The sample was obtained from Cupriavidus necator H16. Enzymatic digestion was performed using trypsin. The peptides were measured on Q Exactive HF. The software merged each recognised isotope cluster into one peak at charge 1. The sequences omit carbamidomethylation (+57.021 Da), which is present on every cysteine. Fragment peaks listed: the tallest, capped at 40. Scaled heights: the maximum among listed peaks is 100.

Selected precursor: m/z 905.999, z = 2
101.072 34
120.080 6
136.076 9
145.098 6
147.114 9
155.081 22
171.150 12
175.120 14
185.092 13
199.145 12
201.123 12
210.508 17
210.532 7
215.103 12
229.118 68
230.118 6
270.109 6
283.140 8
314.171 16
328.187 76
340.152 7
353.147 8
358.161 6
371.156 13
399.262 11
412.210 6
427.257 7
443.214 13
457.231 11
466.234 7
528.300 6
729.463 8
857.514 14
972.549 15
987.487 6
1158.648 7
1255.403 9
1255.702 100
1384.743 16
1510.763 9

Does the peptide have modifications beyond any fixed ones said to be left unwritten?
Modifications to report: none.

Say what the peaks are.
101.072 Imm-Q | 171.150 internal VV-CO | 175.120 y1 | 185.092 internal PS | 199.145 internal VV | 201.123 a2 | 215.103 internal DV | 229.118 b2 | 314.171 internal DVV | 328.187 b3 | 399.262 a4 | 427.257 b4 | 443.214 internal DVVE | 729.463 y6 | 857.514 y7 | 972.549 y8 | 1158.648 y10 | 1255.702 y11 | 1384.743 y12

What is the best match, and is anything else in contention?
IDVVEPSVDQTVQILR
Estimated probability: 0.99

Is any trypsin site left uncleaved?
There are none.

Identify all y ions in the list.
y1, y6, y7, y8, y10, y11 and y12.

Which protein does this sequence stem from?
ATP-dependent Clp protease ATP-binding subunit ClpA (clpA, Q0K794), residues 345 to 360.

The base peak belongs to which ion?
The ion y11 gives the peak at m/z 1255.702; it corresponds to the last 11 residues (PSVDQTVQILR), charge 1+.